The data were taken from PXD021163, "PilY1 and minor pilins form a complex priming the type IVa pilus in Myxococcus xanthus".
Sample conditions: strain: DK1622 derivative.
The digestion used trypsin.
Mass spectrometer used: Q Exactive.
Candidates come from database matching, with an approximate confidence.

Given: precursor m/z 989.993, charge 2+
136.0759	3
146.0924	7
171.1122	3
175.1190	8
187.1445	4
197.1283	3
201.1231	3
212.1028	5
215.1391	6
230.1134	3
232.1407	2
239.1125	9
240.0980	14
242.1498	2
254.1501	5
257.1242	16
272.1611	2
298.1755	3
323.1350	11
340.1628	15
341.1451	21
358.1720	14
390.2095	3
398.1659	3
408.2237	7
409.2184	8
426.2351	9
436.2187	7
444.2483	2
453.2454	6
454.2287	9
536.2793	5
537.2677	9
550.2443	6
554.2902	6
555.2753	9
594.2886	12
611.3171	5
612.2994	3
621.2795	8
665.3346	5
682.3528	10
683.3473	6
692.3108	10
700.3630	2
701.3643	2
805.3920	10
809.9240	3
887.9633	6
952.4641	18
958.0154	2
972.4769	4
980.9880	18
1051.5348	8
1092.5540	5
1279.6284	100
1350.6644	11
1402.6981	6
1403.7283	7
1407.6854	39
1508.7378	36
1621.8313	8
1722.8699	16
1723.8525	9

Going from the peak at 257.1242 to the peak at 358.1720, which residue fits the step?
They sit 101.0478 apart, and that matches threonine (T) (residue mass 101.0477).

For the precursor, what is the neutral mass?
M = (m/z − 1.00728) × 2 = 1977.971 Da.

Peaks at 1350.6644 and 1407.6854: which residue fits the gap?
The spacing of 57.0210 matches glycine (G), whose residue mass is 57.0215.

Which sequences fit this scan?
QQTLTGAPMVFLAAC[Carbamidomethyl]SAGR
Estimated confidence: firm, 99%

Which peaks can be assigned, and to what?
1279.63 (y12+), 1407.69 (y14+), 1508.74 (y15+), 341.15 (b3-NH3+), 952.46 (y9+), 980.99 (parent-H2O++), 257.12 (b2+), 1722.87 (y17+), 340.16 (b3-H2O+), 358.17 (b3+), 240.10 (b2-NH3+), 1350.66 (y13+), 682.35 (b7-H2O+), 805.39 (y8+), 692.31 (y7+), 454.23 (b4-NH3+), 239.11 (b2-H2O+), 555.28 (b5-NH3+), 1621.83 (y16+), 621.28 (y6+), 175.12 (y1+), 1051.53 (y10+), 554.29 (b5-H2O+), 453.25 (b4-H2O+), 550.24 (y5+), 215.14 (TL internal), 254.15 (LTG-H2O internal), 212.10 (QT-H2O internal), 611.32 (b6-H2O+), 187.14 (TL-CO internal), 390.21 (y4+), 230.11 (QT internal), 197.13 (TL-H2O internal), 612.30 (b6-NH3+), 232.14 (y2+), 700.36 (b7+), 444.25 (QTLT internal), 272.16 (LTG internal)

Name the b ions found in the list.
b2, b3 and b7.

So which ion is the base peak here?
The ion y12+ accounts for m/z 1279.6284: the last 12 residues (PMVFLAACSAGR), charge 1+.

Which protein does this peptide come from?
Tetratricopeptide repeat protein (MXAN_0945, Q1DDR7), residues 813 to 831.

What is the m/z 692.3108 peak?
The signal at m/z 692.3108 corresponds to y7+, namely the last 7 residues (AACSAGR), charge 1+.